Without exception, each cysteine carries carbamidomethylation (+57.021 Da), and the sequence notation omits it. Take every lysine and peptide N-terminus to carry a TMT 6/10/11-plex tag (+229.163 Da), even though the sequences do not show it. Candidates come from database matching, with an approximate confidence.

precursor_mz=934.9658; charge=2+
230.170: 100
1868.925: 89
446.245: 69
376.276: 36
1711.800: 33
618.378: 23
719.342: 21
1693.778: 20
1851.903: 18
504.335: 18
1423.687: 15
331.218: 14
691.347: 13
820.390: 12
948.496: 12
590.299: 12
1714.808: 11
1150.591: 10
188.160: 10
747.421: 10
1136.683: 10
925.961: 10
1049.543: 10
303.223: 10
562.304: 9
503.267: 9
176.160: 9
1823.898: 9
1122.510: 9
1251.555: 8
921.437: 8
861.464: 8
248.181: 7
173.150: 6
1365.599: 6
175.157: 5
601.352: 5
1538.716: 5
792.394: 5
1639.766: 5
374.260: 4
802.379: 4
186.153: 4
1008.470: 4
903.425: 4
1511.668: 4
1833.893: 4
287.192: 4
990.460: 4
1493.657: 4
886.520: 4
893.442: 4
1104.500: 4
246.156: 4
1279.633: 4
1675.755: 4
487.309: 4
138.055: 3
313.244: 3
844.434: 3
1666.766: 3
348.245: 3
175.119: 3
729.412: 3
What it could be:
- TDGSETTSNENQK (99%)
Modifications: only the fixed ones | Theoretical neutral mass: 1867.9165 Da | Mass error: +0.3 ppm | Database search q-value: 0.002 | Precursor neutral mass: 1867.917 Da
Marked peaks: 376.276 y1 +K; 504.335 y2 +Q; 618.378 y3 +N; 747.421 y4 +E; 861.464 y5 +N; 948.496 y6 +S; 1049.543 y7 +T; 1150.591 y8 +T; 1279.633 y9 +E; 1423.687 y11 +GS; 1538.716 y12 +D; 331.218 b1 +T; 446.245 b2 +D; 503.267 b3 +G; 590.299 b4 +S; 719.342 b5 +E; 820.390 b6 +T; 921.437 b7 +T; 1008.470 b8 +S; 1122.510 b9 +N; 1251.555 b10 +E; 1365.599 b11 +N; 1493.657 b12 +Q; 487.309 y2-NH3; 601.352 y3-NH3; 729.412 y4-H2O; 844.434 y5-NH3; 802.379 b6-H2O; 903.425 b7-H2O; 990.460 b8-H2O; 1104.500 b9-H2O; 303.223 a1; 562.304 a4; 691.347 a5; 792.394 a6; 893.442 a7; 925.961 parent-H2O 2+; 1868.925 parent; 230.170 whole tag

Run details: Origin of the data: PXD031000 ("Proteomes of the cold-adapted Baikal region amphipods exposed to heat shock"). The sample: organism: Eulimnogammarus cyaneus; material: whole body; mixed conditions: heat shock (24.6 °C, 24 h), control 6 °C before and after exposition, pooled reference. Cleaved with trypsin. Run on Q Exactive. These are deconvoluted peaks, so an ion of higher charge, the precursor included, can appear at its 1+ m/z.